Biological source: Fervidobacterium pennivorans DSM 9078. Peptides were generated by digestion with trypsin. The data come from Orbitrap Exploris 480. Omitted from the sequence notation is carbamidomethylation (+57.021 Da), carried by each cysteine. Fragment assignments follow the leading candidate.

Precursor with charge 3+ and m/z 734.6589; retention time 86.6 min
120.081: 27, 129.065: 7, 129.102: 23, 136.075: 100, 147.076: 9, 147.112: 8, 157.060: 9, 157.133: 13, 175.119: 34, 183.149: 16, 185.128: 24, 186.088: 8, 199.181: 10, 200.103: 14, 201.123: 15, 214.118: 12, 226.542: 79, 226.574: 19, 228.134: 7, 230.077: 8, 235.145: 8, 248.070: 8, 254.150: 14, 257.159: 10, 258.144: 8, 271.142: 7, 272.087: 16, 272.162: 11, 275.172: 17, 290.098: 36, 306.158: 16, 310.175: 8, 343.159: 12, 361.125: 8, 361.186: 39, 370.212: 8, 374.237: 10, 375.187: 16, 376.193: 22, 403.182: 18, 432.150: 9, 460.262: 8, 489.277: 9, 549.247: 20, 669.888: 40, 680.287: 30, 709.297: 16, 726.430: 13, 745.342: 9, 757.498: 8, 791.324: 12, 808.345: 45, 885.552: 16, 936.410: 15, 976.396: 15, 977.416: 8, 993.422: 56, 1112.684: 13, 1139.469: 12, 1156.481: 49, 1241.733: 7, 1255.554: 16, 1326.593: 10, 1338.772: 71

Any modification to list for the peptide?
No modifications to list.

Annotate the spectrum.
{"175.12": "y1 +R", "306.16": "y2 +M", "549.25": "y4 +NE", "680.29": "y5 +M", "808.35": "y6 +Q", "936.41": "y7 +Q", "993.42": "y8 +G", "1156.48": "y9 +Y", "1255.55": "y10 +V", "1326.59": "y11 +A", "290.10": "b3 +SSD", "403.18": "b4 +I", "745.34": "b7 +IND", "791.32": "y6-NH3", "976.40": "y8-NH3", "1139.47": "y9-NH3", "157.06": "b2-H2O", "272.09": "b3-H2O", "147.08": "a2", "375.19": "a4", "186.09": "int. GQ", "228.13": "int. IN", "230.08": "int. ND", "343.16": "int. IND", "136.08": "imm. Y"}

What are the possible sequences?
SSDIINDMAVYGQQMNEMR, probability 99%

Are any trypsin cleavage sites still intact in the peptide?
None.

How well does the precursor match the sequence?
Taking 734.6590 as the calculated m/z, the error equals -0.1 ppm.

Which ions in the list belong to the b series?
b3, b4 and b7.

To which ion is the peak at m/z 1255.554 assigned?
The identity of the m/z 1255.554 peak is y10: the last 10 residues (VYGQQMNEMR), charge 1+.